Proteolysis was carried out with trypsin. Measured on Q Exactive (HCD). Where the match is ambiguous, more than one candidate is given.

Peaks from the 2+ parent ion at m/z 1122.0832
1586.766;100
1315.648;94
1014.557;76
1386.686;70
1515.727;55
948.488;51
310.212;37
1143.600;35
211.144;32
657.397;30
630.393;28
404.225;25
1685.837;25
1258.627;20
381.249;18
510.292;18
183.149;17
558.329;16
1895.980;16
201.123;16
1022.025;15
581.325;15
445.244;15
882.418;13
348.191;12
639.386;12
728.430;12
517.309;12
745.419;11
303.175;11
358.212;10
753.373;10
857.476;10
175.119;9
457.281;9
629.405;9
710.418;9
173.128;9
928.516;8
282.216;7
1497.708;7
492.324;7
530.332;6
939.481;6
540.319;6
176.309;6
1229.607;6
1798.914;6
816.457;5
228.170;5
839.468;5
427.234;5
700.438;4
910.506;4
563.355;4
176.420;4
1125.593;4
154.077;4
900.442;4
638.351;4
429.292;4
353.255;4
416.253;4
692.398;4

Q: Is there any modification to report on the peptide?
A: None.

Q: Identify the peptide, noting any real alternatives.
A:
1) ALFPIVDAASDEPTADLLTQR (98%)

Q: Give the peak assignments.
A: y9 = 1014.557, int. PIV = 310.212, y10 = 1143.600, y5 = 630.393, y3 = 404.225, y11 = 1258.627, y4 = 517.309, y6 = 745.419, y2 = 303.175, int. LFP = 358.212, y1 = 175.119, int. FPIV = 457.281, b12 = 1229.607, y7 = 816.457, y10-H2O = 1125.593